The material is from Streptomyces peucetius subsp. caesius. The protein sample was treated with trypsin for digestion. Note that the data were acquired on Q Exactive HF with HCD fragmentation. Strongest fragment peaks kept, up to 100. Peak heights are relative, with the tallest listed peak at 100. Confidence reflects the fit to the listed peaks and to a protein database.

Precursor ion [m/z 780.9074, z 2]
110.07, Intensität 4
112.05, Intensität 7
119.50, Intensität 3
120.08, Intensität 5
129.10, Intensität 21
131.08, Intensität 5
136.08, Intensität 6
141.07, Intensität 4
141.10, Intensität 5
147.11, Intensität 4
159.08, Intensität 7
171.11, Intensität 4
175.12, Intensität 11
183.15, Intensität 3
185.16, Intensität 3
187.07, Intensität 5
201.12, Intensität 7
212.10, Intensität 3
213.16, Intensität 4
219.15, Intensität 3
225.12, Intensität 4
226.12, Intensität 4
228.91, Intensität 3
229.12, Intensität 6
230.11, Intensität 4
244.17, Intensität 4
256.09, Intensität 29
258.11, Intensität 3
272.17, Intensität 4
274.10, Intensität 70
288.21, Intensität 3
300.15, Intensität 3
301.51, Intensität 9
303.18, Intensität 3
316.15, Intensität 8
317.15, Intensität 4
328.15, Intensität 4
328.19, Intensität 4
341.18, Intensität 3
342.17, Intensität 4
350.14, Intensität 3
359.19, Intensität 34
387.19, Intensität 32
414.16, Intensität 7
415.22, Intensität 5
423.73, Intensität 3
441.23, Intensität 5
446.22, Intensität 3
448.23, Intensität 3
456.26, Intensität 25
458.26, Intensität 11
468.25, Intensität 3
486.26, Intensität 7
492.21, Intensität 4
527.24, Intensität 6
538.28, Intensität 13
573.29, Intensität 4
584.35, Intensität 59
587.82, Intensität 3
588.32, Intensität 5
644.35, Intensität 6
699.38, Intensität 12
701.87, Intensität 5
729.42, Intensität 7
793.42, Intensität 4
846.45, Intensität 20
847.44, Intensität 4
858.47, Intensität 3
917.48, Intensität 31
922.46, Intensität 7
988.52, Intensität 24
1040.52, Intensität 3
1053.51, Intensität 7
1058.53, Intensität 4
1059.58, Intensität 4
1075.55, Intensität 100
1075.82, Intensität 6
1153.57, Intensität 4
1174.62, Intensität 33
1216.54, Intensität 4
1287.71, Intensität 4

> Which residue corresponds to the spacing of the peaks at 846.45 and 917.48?
Here the gap is 71.03, a match for alanine (A) with its residue mass of 71.04.

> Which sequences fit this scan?
1. ASDLVSAAFDKPSPR	99%

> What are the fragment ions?
120.08 imm. F; 131.08 a2; 141.07 b2-H2O; 159.08 b2; 175.12 y1; 185.16 internal-LV-CO; 201.12 internal-DL-CO; 212.10 internal-SAA-H2O; 213.16 internal-LV; 229.12 internal-DL; 230.11 internal-SAA; 256.09 b3-H2O; 272.17 y2; 274.10 b3; 316.15 internal-SDL; 328.19 internal-DLV; 341.18 internal-DKP; 359.19 a4; 387.19 b4; 415.22 internal-SDLV; 423.73 y7^2+; 456.26 y4; 458.26 a5; 468.25 b5-H2O; 486.26 b5; 538.28 y10^2+; 573.29 b6; 584.35 y5; 587.82 y11^2+; 588.32 y11^2+ isotope; 699.38 y6; 701.87 y13^2+; 846.45 y7; 917.48 y8; 988.52 y9; 1058.53 y10-NH3; 1075.55 y10; 1174.62 y11; 1287.71 y12

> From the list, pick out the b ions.
b2, b3, b4, b5 and b6.

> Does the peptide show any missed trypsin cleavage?
None were missed.

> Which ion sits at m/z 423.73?
What appears at m/z 423.73 is y7^2+, namely the last 7 residues (FDKPSPR), charge 2+.

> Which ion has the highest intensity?
That's y10 at m/z 1075.55, in other words the last 10 residues (SAAFDKPSPR), charge 1+.